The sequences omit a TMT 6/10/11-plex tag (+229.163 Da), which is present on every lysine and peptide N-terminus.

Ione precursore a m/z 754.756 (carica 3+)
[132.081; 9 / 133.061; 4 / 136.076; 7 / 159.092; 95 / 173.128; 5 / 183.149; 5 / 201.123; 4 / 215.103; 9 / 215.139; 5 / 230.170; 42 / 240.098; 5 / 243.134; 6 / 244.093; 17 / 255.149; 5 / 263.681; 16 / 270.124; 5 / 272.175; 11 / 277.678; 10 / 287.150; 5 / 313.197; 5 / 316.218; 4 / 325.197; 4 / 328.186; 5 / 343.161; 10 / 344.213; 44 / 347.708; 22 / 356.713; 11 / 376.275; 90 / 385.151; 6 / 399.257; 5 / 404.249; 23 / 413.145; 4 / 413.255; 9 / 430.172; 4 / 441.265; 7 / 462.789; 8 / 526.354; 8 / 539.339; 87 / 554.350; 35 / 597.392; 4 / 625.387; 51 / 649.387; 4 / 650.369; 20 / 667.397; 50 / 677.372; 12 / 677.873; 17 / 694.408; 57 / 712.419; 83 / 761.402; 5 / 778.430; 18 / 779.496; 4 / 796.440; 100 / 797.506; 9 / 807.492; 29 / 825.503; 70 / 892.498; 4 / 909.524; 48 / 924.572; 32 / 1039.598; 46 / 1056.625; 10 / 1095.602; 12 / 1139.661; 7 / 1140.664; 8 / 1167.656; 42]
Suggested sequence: NPIASIVDQWIEQYK
Estimated confidence: very high, 99%
Next best: none
Mods: only the fixed ones
Formula: C99[13C]8H166N22[15N]2O29
Monoisotopic mass: 2261.2462 Da
Intensity explained: 84%
Bond coverage: 14 of 14
What each peak is: y4 = 796.440 | W immonium = 159.092 | y1 = 376.275 | y2 = 539.339 | b5 = 712.419 | b6 = 825.503 | b5-H2O = 694.408 | b4 = 625.387 | y3 = 667.397 | y5 = 909.524 | b8 = 1039.598 | b1 = 344.213 | b9 = 1167.656 | intact tag = 230.170 | b3 = 554.350 | b7 = 924.572 | b6-H2O = 807.492 | y3-NH3 = 650.369 | y4-H2O = 778.430 | internal DQ = 244.093 | y6 = 1095.602 | internal VDQ = 343.161 | a6 = 797.506 | internal VD = 215.103 | a3 = 526.354 | a9 M+1 = 1140.664 | b2 = 441.265 | a9 = 1139.661 | Y immonium = 136.076 | internal IE = 243.134 | internal IVD = 328.186 | internal IE-CO = 215.139 | internal SI-CO = 173.128 | a4 = 597.392 | internal DQW = 430.172 | a1 = 316.218 | y3-H2O = 649.387 | internal SI = 201.123 | y5-NH3 = 892.498

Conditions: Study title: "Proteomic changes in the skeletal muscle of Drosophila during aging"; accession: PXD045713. The sample comes from Drosophila melanogaster. The sample: run type: fraction series; strain: w1118; material: thorax (skeletal muscle), male; mixed conditions: age 1 week and 8 weeks; fraction: 14. Proteins were digested with trypsin. Fragmentation was carried out by HCD, with Orbitrap Fusion as the instrument.